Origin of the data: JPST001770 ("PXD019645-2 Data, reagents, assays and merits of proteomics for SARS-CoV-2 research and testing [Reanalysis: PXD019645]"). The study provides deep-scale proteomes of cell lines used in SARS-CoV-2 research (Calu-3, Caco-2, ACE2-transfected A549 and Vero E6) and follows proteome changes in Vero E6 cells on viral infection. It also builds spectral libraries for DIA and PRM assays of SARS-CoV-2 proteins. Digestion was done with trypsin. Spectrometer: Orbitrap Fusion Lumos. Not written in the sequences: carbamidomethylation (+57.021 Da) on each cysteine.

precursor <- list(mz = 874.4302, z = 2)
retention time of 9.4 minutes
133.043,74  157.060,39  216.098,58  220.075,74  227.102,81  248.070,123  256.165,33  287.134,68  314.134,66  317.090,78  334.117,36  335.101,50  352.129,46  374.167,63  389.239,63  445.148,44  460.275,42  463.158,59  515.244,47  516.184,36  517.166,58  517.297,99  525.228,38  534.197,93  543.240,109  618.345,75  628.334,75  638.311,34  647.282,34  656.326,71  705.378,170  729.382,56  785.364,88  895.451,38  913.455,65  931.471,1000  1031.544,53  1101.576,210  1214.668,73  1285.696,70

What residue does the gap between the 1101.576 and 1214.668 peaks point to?
Peak-to-peak difference 113.092; matches leucine or isoleucine (L/I), residue mass 113.084.

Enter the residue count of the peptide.
It has 17 residues.

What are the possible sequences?
CSSQALAVPESTGALEK [firm]

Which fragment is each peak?
y3 389.239 | y4 460.275 | y5 517.297 | y6 618.345 | y7 705.378 | y9 931.471 | y11 1101.576 | y12 1214.668 | y13 1285.696 | b2 248.070 | b3 335.101 | b4 463.158 | b5 534.197 | b6 647.282 | y9-H2O 913.455 | b3-H2O 317.090 | b4-H2O 445.148 | b5-H2O 516.184 | b5-NH3 517.166 | a1 133.043 | a2 220.075 | internal-SQ 216.098 | internal-PE 227.102 | internal-ALA 256.165 | internal-SQA 287.134 | internal-PES 314.134 | internal-SSQA 374.167 | internal-PESTGA 543.240

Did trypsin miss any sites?
None were missed.

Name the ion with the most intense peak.
m/z 931.471 is due to y9, that is, the last 9 residues (PESTGALEK), charge 1+.